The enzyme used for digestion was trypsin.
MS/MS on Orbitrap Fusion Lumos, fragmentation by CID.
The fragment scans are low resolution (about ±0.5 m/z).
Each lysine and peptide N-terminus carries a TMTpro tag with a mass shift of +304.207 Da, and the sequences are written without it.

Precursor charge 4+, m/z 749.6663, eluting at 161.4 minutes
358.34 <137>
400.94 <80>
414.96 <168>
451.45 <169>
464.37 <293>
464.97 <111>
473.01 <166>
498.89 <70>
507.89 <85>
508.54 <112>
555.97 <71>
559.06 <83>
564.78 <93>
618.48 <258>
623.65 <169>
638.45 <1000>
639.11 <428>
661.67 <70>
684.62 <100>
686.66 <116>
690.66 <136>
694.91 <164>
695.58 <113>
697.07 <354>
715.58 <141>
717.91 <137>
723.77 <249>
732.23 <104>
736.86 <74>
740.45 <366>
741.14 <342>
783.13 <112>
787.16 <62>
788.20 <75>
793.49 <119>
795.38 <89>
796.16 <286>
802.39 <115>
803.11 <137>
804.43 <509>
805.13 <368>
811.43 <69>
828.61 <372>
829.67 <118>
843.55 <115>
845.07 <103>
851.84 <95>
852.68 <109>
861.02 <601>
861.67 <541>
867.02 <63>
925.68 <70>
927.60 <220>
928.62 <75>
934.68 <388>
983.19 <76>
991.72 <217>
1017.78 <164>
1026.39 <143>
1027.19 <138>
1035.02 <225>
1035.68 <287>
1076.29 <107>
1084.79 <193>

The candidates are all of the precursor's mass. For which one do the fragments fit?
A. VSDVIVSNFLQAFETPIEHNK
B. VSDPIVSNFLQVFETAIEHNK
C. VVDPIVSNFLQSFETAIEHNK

Answer C: VVDPIVSNFLQSFETAIEHNK.

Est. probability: 0.99
Peak identities: y12++ at 861.02; y11++ at 804.43; y13++ at 934.68; b5 at 828.61; y10++ at 740.45; y9++ at 697.07; b3 at 618.48; y16+++ at 723.77; y15++ at 1035.02; b6 or y5-NH3 at 927.60; y16++ at 1084.79; y1 at 451.45; y8++ or y13+++ at 623.65; y5++ at 473.01; b10++ at 694.91; b16-H2O++ at 1017.78; b4 at 715.58; y15+++ at 690.66; b5 iso1 at 829.67; y7++ at 559.06; y14+++ at 661.67; y13-H2O++ at 925.68; b13-H2O++ at 867.02